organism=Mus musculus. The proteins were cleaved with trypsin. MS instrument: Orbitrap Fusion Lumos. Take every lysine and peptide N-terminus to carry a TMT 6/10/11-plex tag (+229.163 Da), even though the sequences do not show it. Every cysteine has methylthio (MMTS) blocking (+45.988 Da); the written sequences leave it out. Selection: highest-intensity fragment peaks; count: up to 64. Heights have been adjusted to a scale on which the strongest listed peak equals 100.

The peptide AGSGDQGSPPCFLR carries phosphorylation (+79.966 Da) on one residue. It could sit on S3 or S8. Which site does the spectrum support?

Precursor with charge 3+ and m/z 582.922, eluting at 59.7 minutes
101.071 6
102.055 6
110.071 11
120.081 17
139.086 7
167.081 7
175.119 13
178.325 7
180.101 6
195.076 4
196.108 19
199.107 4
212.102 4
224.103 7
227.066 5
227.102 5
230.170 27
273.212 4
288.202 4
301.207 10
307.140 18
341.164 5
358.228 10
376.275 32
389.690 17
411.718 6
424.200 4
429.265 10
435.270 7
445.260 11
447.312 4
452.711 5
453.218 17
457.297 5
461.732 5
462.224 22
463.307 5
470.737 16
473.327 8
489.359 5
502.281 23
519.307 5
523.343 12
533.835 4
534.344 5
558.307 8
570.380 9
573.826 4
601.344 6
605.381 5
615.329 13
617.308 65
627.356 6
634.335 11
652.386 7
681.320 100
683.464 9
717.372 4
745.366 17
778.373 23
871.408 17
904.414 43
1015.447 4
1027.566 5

The modification is placed on S8, which gives AGSGDQGS(ph)PPCFLR. The ion evidence from b4 at 502.281, b5 at 617.308 and b6 at 745.366 matches a modified S8 and not a modification on S3.

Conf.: near certain
Ion assignments:
imm. Q	101.071
imm. F	120.081
y1	175.119
tag ion	230.170
a1	273.212
y2	288.202
b1	301.207
y5^2	341.164
b2	358.228
y6^2	389.690
y7-98^2	424.200
y3	435.270
b3	445.260
y8-98^2	452.711
b4	502.281
b5	617.308
y5	681.320
a6	717.372
b6	745.366
y6	778.373
b8-98	871.408
y8-98	904.414